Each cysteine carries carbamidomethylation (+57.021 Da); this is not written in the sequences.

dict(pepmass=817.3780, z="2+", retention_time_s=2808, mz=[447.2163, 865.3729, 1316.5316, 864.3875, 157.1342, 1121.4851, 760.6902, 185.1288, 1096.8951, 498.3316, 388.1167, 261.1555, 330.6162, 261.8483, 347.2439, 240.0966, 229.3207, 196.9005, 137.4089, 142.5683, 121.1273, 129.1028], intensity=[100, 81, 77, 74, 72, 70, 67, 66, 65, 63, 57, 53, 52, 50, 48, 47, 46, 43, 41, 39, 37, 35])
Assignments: y(2) 261.1555; y(4) 447.2163; y(8) 864.3875; y(10) 1121.4851; b(2) 185.1288; y(1)-H2O 129.1028; a(2) 157.1342
Top candidate: ALEQAEQGCSIGENK
Confidence: probable, 90%
PTMs: only the fixed ones | Formula: C65H108N20O27S | Theoretical neutral mass: 1632.7413 Da | Error: +0.1 ppm | Share of listed intensity explained: 37% | Precursor neutral mass: 1632.741 Da | Residues the ladder does not order: A1-L2, E3-A5, E6-Q7, G8-I11, G12-E13, N14-K15

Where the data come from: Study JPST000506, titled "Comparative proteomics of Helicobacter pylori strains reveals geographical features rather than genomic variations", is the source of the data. Experimental condition: organism: Helicobacter pylori. The digest was prepared with trypsin.